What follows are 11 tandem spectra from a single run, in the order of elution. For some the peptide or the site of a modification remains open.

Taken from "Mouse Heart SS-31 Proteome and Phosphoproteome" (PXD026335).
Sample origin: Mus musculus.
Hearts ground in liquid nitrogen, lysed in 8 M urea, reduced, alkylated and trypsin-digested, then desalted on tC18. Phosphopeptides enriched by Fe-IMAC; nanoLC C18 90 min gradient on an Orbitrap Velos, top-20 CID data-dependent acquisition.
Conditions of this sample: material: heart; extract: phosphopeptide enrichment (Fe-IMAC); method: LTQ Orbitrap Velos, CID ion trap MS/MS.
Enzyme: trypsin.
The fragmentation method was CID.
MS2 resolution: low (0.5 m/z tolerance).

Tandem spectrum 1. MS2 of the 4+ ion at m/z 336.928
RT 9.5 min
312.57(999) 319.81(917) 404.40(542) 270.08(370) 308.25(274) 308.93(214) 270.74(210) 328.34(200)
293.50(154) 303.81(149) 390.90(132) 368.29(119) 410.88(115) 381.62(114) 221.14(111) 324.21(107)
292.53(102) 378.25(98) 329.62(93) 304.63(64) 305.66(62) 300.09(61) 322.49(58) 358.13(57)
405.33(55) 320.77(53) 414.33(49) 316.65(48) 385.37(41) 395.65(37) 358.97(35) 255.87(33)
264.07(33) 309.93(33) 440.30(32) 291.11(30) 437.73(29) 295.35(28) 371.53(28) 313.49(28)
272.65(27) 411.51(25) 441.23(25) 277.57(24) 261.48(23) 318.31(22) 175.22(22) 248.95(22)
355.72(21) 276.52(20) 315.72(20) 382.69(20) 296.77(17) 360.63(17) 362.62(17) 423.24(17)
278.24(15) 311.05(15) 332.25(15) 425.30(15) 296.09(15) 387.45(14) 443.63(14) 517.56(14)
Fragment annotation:
175.22: y1
270.08: y4²⁺
221.14: b2
308.25: b3
404.40: b8²⁺
312.57: b6²⁺ or y2
Sequence: GYSDEAALILHR
Match confidence: 40%
Could also be: nothing close

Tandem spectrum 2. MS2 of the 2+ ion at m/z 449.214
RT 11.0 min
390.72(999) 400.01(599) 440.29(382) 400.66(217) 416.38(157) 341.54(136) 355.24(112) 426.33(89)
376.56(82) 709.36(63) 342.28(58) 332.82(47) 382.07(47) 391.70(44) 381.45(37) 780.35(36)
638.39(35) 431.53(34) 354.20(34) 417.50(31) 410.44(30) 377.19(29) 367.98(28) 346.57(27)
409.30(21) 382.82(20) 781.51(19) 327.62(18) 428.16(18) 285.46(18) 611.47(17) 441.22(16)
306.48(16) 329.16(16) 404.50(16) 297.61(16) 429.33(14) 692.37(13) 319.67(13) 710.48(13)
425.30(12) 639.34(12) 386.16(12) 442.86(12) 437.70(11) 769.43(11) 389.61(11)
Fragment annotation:
638.39: b5
709.36: b6
355.24: b6²⁺
780.35: b7
390.72: b7²⁺
354.20: b3-H3PO4
341.54: b7-H3PO4²⁺
400.01: p-H3PO4²⁺
440.29: p-H2O²⁺
639.34: b5 isotope
710.48: b6 isotope
781.51: b7 isotope
Sequence: KRS[Phospho]GEAAV
Match confidence: 90%
Could also be: nothing close
Calculated mass: 896.4117 Da
Bonds covered: 3 of 7
Residues the ladder does not order: K1-E5

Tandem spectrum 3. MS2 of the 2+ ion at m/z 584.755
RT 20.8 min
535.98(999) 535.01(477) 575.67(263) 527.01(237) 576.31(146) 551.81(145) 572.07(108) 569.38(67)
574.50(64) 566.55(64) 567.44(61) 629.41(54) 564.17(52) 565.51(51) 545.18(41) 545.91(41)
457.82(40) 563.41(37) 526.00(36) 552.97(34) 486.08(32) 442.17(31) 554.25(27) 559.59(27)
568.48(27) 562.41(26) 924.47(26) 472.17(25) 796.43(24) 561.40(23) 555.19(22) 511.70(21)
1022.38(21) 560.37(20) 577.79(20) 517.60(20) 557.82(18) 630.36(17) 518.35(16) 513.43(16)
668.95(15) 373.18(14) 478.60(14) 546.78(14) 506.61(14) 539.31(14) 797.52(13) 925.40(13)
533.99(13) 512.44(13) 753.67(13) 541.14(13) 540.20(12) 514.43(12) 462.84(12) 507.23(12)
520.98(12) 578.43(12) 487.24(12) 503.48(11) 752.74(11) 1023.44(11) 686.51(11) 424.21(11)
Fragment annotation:
629.41: y5
796.43: y6
442.17: b4-H3PO4
924.47: b8-H3PO4
535.98: p-H3PO4²⁺
575.67: p-H2O²⁺
630.36: y5 isotope
797.52: y6 isotope
Sequence: QDES[Phospho]AWKPK
Match confidence: 55%
Could also be: nothing close

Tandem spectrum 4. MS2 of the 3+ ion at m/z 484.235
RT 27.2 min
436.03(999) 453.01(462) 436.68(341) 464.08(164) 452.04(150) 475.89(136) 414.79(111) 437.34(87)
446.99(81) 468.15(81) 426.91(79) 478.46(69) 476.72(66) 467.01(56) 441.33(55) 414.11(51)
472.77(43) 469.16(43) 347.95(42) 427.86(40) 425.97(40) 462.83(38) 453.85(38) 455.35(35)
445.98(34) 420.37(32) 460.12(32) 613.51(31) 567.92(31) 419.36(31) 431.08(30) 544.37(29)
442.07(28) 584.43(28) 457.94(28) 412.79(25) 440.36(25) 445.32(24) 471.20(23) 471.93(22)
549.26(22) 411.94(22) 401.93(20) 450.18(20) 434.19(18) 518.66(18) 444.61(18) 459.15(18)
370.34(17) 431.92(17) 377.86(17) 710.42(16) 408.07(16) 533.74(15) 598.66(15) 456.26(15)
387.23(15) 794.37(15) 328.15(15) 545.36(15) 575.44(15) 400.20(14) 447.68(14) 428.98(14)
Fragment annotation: none
Sequence: unassigned

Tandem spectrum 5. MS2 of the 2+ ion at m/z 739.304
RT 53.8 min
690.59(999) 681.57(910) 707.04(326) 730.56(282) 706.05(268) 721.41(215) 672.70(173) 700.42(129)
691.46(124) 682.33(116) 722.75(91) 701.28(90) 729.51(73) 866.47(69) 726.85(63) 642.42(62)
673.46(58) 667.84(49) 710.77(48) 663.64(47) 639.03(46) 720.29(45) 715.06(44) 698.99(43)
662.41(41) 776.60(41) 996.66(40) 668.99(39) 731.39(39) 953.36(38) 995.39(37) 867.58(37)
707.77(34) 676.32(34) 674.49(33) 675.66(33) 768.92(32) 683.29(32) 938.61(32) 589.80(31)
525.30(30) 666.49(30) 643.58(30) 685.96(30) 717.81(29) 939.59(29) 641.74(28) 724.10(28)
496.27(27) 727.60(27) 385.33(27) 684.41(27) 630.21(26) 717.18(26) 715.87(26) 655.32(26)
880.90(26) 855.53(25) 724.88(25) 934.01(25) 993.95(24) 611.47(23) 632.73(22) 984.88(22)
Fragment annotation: none
Sequence: unidentified

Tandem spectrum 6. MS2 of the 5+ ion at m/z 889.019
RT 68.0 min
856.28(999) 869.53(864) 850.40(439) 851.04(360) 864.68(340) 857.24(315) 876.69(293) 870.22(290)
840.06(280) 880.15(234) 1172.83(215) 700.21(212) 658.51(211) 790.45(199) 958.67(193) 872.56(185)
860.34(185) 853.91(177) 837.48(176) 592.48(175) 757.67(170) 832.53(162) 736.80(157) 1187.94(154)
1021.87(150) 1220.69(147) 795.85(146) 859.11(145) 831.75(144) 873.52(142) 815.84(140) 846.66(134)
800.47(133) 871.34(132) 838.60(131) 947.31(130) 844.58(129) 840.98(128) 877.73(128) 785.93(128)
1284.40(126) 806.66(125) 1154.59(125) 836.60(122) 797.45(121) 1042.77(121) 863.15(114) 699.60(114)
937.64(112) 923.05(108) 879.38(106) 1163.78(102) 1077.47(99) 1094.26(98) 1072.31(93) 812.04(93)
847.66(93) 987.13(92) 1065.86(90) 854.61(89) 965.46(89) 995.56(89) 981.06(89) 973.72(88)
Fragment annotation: none
Sequence: unidentified

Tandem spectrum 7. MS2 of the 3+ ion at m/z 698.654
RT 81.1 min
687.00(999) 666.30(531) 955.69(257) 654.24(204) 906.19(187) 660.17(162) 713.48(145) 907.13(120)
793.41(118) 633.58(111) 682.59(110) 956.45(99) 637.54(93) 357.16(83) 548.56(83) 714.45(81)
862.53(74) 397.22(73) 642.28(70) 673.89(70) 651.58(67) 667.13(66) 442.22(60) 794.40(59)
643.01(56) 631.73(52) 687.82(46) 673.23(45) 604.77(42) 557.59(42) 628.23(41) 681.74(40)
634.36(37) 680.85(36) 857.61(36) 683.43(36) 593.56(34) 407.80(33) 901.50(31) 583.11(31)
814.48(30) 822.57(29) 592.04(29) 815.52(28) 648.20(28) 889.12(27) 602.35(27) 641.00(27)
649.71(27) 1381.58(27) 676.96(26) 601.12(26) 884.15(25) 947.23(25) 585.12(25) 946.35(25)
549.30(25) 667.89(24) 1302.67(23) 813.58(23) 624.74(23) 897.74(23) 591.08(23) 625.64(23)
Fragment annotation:
713.48: y7
357.16: y7²⁺
822.57: y15²⁺
906.19: y16²⁺
955.69: y17²⁺
637.54: y17³⁺
641.00: b11²⁺
1381.58: b12
583.11: y12-H3PO4²⁺
651.58: y13-H3PO4²⁺
592.04: b11-H3PO4²⁺
642.28: b12-H3PO4²⁺
682.59: b12-H2O²⁺
666.30: p-H3PO4³⁺
714.45: y7 isotope
Sequence: AIVS[Phospho]PFHS[Phospho]PPSTPSSPGIR
Match confidence: 90%
Could also be: nothing close
Calculated mass: 2092.9384 Da
Bonds covered: 5 of 18
Residues the ladder does not order: A1-I2, P5-S11, P13-R19

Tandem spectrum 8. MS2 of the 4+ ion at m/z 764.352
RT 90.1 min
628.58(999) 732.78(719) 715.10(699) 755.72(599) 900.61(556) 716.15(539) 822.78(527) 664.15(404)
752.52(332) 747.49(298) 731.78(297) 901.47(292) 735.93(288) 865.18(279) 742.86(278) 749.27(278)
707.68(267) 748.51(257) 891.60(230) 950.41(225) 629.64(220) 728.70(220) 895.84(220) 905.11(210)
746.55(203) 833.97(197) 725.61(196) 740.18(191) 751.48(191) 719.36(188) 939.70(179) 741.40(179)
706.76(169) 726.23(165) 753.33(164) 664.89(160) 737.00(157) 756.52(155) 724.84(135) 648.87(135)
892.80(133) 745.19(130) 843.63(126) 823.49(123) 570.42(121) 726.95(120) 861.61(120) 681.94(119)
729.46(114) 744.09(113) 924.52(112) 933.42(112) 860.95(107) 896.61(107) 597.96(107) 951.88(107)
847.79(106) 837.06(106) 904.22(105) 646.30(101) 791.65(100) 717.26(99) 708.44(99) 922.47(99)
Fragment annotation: none
Sequence: not identified

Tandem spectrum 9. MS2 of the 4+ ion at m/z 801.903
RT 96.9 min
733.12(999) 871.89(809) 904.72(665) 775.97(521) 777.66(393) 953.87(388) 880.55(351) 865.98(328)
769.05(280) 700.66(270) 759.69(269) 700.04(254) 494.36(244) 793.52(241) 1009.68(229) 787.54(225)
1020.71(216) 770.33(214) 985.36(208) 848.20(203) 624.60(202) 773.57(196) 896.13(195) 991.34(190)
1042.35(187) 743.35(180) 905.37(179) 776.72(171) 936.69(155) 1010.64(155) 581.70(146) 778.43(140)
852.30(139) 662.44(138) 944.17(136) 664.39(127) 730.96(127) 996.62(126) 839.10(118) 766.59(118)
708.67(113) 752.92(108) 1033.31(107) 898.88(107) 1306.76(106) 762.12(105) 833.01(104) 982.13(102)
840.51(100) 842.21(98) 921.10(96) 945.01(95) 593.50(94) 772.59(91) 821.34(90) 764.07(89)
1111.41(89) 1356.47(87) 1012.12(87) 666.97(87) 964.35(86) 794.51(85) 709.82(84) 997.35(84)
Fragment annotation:
494.36: y4
593.50: y5
664.39: y6
793.52: y7
880.55: y8
1009.68: y9
852.30: y15²⁺
708.67: b14²⁺
985.36: b19²⁺
1042.35: b20²⁺
733.12: b21³⁺
775.97: b22³⁺
1306.76: b25²⁺
1356.47: b26²⁺
904.72: b26³⁺
953.87: b27³⁺
777.66: p-H3PO4⁴⁺
794.51: y7 isotope
1010.64: y9 isotope
Sequence: ARVPTVPPRPGSSLSGS[Phospho]IENLESEAVFEAK
Match confidence: 30%
Could also be: ARVPTVPPRPGSSLS[Phospho]GSIENLESEAVFEAK [25%]; ARVPTVPPRPGSS[Phospho]LSGSIENLESEAVFEAK [10%]; ARVPTVPPRPGS[Phospho]SLSGSIENLESEAVFEAK [10%]
The doubt is over which residue is modified.

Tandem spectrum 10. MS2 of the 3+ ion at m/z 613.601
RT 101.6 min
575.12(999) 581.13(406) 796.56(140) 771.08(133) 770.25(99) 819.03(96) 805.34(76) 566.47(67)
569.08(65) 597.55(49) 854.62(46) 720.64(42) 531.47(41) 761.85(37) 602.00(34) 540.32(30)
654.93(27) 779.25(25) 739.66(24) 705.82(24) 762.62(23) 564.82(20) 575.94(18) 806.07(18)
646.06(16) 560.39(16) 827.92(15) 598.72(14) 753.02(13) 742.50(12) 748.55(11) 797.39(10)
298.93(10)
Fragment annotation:
540.32: b10²⁺
597.55: b11²⁺
654.93: b12²⁺
720.64: b13²⁺
771.08: b14²⁺
854.62: b15²⁺
819.03: y14-H2O²⁺
761.85: b14-H2O²⁺
805.34: b15-H3PO4²⁺
581.13: p-H3PO4³⁺
Sequence: AISEELDHALNDMTS[Phospho]I
Match confidence: 80%
Could also be: AISEELDHALNDMT[Phospho]SI [15%]
The doubt is over which residue is modified.

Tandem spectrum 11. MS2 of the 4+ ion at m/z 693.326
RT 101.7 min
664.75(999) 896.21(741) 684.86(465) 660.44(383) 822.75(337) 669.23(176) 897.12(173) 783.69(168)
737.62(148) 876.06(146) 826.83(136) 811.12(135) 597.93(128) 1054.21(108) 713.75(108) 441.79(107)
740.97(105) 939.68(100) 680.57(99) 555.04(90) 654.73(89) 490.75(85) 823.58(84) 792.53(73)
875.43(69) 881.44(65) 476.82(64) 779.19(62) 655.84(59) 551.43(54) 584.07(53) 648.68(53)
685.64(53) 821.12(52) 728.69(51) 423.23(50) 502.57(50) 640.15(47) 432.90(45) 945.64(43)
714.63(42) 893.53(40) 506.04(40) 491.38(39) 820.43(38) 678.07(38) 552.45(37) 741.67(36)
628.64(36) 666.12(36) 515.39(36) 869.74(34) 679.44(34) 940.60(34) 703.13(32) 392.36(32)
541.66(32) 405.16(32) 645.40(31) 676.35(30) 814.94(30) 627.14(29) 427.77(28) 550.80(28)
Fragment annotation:
423.23: y3
792.53: y6
893.53: y7
555.04: b10²⁺
737.62: b13²⁺
811.12: b14²⁺
939.68: b16²⁺
660.44: b17³⁺
1054.21: b18²⁺
740.97: b19³⁺
783.69: b20³⁺
405.16: y3-H2O
826.83: b15-H3PO4²⁺ or b21³⁺
669.23: p-H3PO4⁴⁺
Sequence: KRIEGGSS[Phospho]NVFSMFEQTQIQEFK
Match confidence: 50%
Could also be: KRIEGGSSNVFS[Phospho]MFEQTQIQEFK [30%]; KRIEGGS[Phospho]SNVFSMFEQTQIQEFK [15%]
The doubt is over which residue is modified.